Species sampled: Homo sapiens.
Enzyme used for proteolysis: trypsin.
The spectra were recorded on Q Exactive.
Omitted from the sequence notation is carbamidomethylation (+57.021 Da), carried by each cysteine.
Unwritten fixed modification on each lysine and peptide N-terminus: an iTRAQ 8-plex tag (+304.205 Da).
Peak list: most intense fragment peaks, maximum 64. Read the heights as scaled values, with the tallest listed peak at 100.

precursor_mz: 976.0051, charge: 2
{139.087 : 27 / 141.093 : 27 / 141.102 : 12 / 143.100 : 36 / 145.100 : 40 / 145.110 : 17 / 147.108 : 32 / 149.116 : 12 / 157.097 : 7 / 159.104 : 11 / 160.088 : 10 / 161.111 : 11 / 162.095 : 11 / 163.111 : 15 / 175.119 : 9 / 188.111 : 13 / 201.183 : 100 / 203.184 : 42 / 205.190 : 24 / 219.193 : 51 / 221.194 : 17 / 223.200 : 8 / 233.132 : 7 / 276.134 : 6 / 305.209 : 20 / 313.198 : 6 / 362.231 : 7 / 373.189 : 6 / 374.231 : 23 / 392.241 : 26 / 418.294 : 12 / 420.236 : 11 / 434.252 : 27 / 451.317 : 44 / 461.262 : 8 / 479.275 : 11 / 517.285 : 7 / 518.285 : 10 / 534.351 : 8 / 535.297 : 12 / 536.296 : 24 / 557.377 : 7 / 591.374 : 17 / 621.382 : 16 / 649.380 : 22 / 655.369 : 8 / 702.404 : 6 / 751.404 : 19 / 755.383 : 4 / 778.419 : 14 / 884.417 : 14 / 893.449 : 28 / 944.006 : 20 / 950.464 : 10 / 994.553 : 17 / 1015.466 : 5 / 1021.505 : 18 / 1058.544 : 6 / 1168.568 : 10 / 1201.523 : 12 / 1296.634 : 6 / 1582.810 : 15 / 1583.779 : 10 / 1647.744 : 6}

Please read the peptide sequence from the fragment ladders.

Precursor (2+) at m/z 976.0051: neutral mass 1949.996 Da.

Take water plus a proton (19.018) as the start and read the y series from the C-terminus:
y1 451.317: +432.299 = K(+304.21)
y3 655.369: +204.052 = a mass that would fit G + M(+15.99)
y ion 1058.544: +403.175 = a stretch that the mass alone does not identify
How far from the last y ion to MH+? 892.46 = a stretch that the mass alone does not identify

b ladder (N-terminus first), start = proton (1.007):
b1 392.241: +391.234 = S with the terminal +304.21
b2 479.275: +87.034 = S
b3 536.296: +57.021 = G
b4 649.380: +113.084 = L/I
b5 778.419: +129.039 = E
b6 893.449: +115.030 = perhaps D
b7 950.464: +57.015 = G
b8 1021.505: +71.041 = A
b9 1168.568: +147.063 = F
b10 1296.634: +128.066 = Q
Spacing between the final b ion and MH+ minus water: 636.36 = a stretch that the mass alone does not identify

From these steps alone: SSGLE<115.030>GAFQ<204.052>K. Any L could be I.

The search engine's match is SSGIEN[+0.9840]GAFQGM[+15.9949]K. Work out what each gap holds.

N[+0.9840] weighs 115.027, for the gap of 115.030.
GM[+15.9949] weighs 204.057, for the gap of 204.052.
The whole peptide comes to 1949.998 Da, against 1949.996 measured.

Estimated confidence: firm, 99%
Matched peaks:
y1: 451.317
y3: 655.369
y7: 1058.544
b1: 392.241
b2: 479.275
b3: 536.296
b4: 649.380
b5: 778.419
b6: 893.449
b7: 950.464
b8: 1021.505
b9: 1168.568
b10: 1296.634
y2-CH4SO: 534.351
y3-CH4SO: 591.374
y7-CH4SO: 994.553
b2-H2O: 461.262
b3-H2O: 518.285
a4: 621.382
prec-CH4SO^2: 944.006
int. GAF: 276.134
cleaved tag: 305.209